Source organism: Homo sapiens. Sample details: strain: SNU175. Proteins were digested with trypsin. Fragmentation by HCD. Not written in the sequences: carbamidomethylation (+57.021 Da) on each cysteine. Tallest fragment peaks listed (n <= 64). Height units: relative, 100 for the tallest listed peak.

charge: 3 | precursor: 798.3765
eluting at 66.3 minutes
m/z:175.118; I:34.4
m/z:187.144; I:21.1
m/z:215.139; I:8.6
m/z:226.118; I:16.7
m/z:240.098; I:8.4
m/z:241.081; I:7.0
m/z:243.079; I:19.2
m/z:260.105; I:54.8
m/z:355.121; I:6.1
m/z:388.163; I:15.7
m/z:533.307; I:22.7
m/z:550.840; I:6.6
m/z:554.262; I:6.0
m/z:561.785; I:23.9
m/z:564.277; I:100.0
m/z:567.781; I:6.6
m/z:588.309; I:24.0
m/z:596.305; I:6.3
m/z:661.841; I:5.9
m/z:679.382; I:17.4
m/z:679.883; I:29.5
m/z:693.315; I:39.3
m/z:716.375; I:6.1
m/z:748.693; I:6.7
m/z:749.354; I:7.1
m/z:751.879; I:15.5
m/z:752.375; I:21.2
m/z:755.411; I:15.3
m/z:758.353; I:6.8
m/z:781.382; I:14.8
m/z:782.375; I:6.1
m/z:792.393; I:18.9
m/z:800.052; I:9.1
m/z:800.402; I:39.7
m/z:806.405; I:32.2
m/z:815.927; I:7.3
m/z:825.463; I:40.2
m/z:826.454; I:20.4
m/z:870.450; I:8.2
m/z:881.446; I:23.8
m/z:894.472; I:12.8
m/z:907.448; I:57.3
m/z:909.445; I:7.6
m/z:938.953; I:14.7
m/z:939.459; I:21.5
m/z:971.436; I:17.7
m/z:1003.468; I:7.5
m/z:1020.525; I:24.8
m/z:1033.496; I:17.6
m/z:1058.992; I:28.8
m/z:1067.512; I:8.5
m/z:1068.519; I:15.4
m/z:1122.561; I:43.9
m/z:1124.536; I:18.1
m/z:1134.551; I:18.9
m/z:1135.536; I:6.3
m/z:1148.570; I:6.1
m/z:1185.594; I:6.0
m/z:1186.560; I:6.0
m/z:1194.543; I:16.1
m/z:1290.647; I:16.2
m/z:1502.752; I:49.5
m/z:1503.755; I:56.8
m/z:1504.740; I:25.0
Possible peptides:
#1 MQQEN[Deamidated]MKPQEQLTLEPYER [0.99]
Molecular formula: C101H161N27O36S2 | Theoretical neutral mass: 2392.1039 Da | Error: +1.6 ppm | Share of listed intensity explained: 53% | Bond coverage: 12 of 18 | Protein match: rRNA 2'-O-methyltransferase fibrillarin (FBL, P22087) | Protein positions: 286-304 | Species: Homo sapiens | Precursor neutral mass: 2392.108 Da | Order not fixed by the main ion series: M1-Q2, P8-Q11, P16-E18
Peak labels: 564.277 (y4) | 907.448 (y7) | 1503.755 (y12 13C) | 260.105 (b2) | 1502.752 (y12) | 693.315 (y5) | 175.118 (y1) | 806.405 (y6) | 1058.992 (y17-NH3 2+) | 1020.525 (y8) | 881.446 (y14 2+) | 939.459 (y15 2+ 13C) | 752.375 (y12 2+ 13C) | 187.144 (internal LT-CO) | 243.079 (b2-NH3) | 226.118 (internal PQ) | 388.163 (b3) | 751.879 (y12 2+) | 938.953 (y15 2+) | 215.139 (internal LT) | 1067.512 (y17 2+) | 1003.468 (y16 2+) | 815.927 (y13 2+) | 596.305 (internal PQEQL)